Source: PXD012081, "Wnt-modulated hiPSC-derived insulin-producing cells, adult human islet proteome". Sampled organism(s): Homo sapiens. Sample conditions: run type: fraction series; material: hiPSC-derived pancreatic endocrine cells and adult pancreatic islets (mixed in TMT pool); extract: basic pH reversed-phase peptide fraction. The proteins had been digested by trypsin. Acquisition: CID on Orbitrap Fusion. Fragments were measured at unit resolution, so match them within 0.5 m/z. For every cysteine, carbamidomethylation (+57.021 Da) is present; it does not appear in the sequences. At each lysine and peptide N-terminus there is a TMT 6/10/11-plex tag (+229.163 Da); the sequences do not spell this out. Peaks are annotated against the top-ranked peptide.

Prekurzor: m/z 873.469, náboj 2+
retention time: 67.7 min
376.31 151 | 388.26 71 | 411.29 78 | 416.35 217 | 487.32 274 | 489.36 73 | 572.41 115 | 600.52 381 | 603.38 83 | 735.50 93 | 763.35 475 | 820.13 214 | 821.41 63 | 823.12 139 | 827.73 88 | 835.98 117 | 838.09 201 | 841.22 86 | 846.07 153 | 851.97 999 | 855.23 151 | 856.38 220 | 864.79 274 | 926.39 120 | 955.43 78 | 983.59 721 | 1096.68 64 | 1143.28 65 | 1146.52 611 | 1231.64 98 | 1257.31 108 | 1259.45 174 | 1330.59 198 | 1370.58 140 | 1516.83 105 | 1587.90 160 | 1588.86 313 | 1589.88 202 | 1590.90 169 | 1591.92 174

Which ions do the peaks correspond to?
983.59  y6
1146.52  y7
763.35  y4 or b5
600.52  b4
487.32  b3
416.35  b2
1330.59  y9
1259.45  y8
376.31  y1
1370.58  b10
926.39  y5
572.41  a4
1257.31  b9
603.38  y3
955.43  a7
489.36  y2
388.26  a2
1143.28  b8

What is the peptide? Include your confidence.
* GEALYGYCNLK: secure, 99%

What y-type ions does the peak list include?
y1, y2, y3, y5, y6, y7, y8 and y9.

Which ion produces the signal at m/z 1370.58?
For m/z 1370.58, the assignment is b10: the first 10 residues (GEALYGYCNL), charge 1+.

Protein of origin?
Zinc finger CCCH-type antiviral protein 1-like (ZC3HAV1L, Q96H79), residues 175 to 185.